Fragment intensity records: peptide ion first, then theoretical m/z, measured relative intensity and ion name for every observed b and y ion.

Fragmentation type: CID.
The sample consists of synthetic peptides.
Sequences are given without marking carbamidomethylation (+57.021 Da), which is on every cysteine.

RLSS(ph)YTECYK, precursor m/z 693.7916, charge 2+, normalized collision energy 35
270.192 30 b2
310.176 31 y2
344.147 3 b5++
350.652 2 y5++
357.224 36 b3
394.671 3 b6++
432.184 3 y6++
459.192 13 b7++
470.207 100 y3
524.223 6 b4
539.207 10 b8++
559.199 2 y8++
599.249 62 y4
615.741 4 y9++
620.739 8 b9++
700.297 15 y5
788.334 7 b6
863.360 83 y6
917.376 34 b7
1030.359 17 y7
1077.407 18 b8
1117.391 19 y8
1230.475 4 y9
1240.470 32 b9

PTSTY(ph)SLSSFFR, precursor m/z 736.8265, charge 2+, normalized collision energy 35
286.140 4 b3
322.187 18 y2
387.187 4 b4
469.256 27 y3
543.736 3 y8++
556.288 55 y4
594.260 20 y9++
630.217 16 b5
637.776 29 y10++
643.320 100 y5
688.300 25 y11++
717.249 11 b6
756.404 33 y6
830.333 12 b7
843.436 69 y7
917.365 6 b8
1004.397 2 b9
1086.466 43 y8
1151.466 4 b10
1187.513 45 y9
1274.545 88 y10
1298.534 5 b11
1375.593 16 y11

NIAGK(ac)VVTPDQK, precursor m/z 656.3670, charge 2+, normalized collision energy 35
228.134 8 b2
275.171 6 y2
299.171 7 b3
356.193 2 b4
390.198 1 y3
487.251 100 y4
526.298 14 b5
542.803 13 y10++
588.299 77 y5
599.346 3 y11++
625.367 25 b6
687.367 31 y6
724.435 44 b7
786.436 27 y7
825.483 62 b8
956.541 5 y8
1013.563 24 y9
1037.563 7 b10
1084.600 37 y10
1165.621 7 b11

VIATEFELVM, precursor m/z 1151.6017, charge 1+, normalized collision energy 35
790.398 16 b7
868.412 1 y7
903.482 44 b8
1002.551 100 b9

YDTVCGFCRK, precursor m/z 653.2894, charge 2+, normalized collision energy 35
279.098 11 b2
303.214 4 y2
334.171 1 y5++
380.145 15 b3
414.186 24 y6++
463.245 17 y3
479.214 3 b4
514.244 100 y8++
571.758 11 y9++
580.237 3 b9++
610.313 9 y4
639.244 3 b5
667.334 36 y5
827.365 77 y6
926.434 12 y7
1027.481 8 y8
1142.508 1 y9
1159.466 5 b9

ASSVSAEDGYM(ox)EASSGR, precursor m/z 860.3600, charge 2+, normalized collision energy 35
319.172 13 y3
345.177 13 b4
406.204 47 y4
432.209 13 b5
477.242 27 y5
487.206 13 y9++
544.719 13 y10++
606.284 40 y6
632.289 40 b7
644.759 47 y12++
688.275 40 y13++
737.809 60 y14++
747.316 60 b8
753.320 100 y7
781.325 47 y15++
804.337 13 b9
824.841 87 y16++
916.383 27 y8
967.400 13 b10
973.404 80 y9
1088.431 100 y10
1114.436 13 b11
1217.474 93 y11
1243.478 20 b12
1288.511 53 y12
1314.515 33 b13
1375.543 67 y13
1401.547 13 b14
1474.611 7 y14

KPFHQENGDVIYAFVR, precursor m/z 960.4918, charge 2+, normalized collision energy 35
373.223 2 b3
421.256 4 y3
492.293 10 y4
510.282 7 b4
527.241 1 b9++
638.341 4 b5
655.356 15 y5
705.854 2 y12++
750.367 5 b13++
767.383 6 b6
768.440 11 y6
774.384 100 y13++
823.902 3 b14++
847.918 36 y14++
867.509 37 y7
873.436 2 b15++
881.426 3 b7
896.444 48 y15++
938.448 2 b8
982.536 4 y8
1039.557 12 y9
1053.475 17 b9
1152.543 4 b10
1153.600 25 y10
1265.627 10 b11
1282.643 32 y11
1410.701 26 y12
1428.691 4 b12
1499.728 3 b13
1547.760 28 y13
1646.796 1 b14
1694.828 6 y14
1745.865 4 b15
1791.881 1 y15

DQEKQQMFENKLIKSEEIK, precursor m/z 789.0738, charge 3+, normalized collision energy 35
244.093 5 b2
260.197 14 y2
373.135 9 b3
389.239 5 y3
444.698 3 b7++
480.292 5 y8++
501.230 4 b4
518.282 5 y4
544.340 4 y9++
582.753 3 b9++
601.361 17 y10++
605.314 18 y5
629.289 10 b5
639.775 4 b10++
665.882 13 y11++
703.822 9 b11++
733.409 35 y6
739.417 27 y12++
757.348 62 b6
760.364 29 b12++
804.937 9 y13++
816.906 17 b13++
846.493 38 y7
868.966 9 y14++
880.954 6 b14++
888.388 10 b7
924.470 44 b15++
932.995 39 y15++
959.577 32 y8
988.991 25 b16++
997.043 25 y16++
1035.456 12 b8
1053.512 100 b17++
1061.564 39 y17++
1087.672 6 y9
1110.054 48 b18++
1164.499 10 b9
1201.715 4 y10
1278.542 4 b10
1330.758 5 y11
1406.637 4 b11
1477.826 1 y12
1519.721 1 b12

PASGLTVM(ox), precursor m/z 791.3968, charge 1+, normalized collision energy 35
256.129 5 b3
265.122 5 y2
313.151 8 b4
366.169 18 y3
426.235 60 b5
479.253 12 y4
527.282 50 b6
536.275 8 y5
623.307 25 y6
626.351 100 b7
694.344 2 y7

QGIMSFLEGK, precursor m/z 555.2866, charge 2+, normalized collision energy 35
186.087 4 b2
204.134 20 y2
299.171 20 b3
333.177 23 y3
406.205 11 y7++
430.212 4 b4
446.261 24 y4
462.747 6 y8++
517.244 2 b5
593.329 45 y5
680.361 100 y6
777.396 3 b7
811.402 56 y7
906.439 6 b8
924.486 9 y8
963.460 1 b9
981.507 8 y9

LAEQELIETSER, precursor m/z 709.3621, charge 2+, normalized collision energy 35
304.162 6 y2
314.171 7 b3
391.194 26 y3
424.230 2 y7++
442.230 9 b4
488.751 2 y8++
492.241 46 y4
552.780 9 y9++
571.272 21 b5
617.302 15 y10++
621.284 100 y5
652.820 5 y11++
684.356 36 b6
734.368 59 y6
797.440 43 b7
847.452 43 y7
926.483 17 b8
976.495 28 y8
1027.531 11 b9
1104.553 17 y9
1114.563 3 b10
1233.596 7 y10
1243.605 1 b11
1304.633 1 y11